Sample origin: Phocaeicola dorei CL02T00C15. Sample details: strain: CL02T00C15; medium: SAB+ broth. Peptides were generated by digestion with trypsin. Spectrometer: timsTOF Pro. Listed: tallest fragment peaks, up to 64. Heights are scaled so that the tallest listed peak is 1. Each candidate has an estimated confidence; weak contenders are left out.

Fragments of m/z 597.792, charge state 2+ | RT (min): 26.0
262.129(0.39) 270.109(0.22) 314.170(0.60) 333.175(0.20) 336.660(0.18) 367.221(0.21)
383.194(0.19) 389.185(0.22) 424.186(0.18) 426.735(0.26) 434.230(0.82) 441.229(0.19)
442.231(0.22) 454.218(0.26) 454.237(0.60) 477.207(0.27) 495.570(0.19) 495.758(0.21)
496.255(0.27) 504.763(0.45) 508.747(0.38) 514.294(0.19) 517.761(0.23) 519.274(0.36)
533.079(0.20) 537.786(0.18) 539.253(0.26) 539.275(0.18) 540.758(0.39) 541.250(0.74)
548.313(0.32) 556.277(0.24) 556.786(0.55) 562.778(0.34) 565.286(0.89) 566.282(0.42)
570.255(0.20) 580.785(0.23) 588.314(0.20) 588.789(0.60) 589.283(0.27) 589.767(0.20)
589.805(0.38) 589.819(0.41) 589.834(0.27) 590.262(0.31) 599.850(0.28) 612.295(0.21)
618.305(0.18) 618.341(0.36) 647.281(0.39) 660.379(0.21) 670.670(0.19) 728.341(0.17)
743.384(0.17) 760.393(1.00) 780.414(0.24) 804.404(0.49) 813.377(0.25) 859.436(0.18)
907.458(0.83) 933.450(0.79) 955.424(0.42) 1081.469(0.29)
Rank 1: LM(+15.99)EGEAITEGK via the M+1 peak - fair
Observed mass: 1193.569 Da (M+1 peak)
Peak assignments:
mz,ion
333.18,y3
434.23,y4
618.34,y6
804.40,y8
933.45,y9
647.28,b6
383.19,b4-CH4SO
565.29,p-CH4SO^2+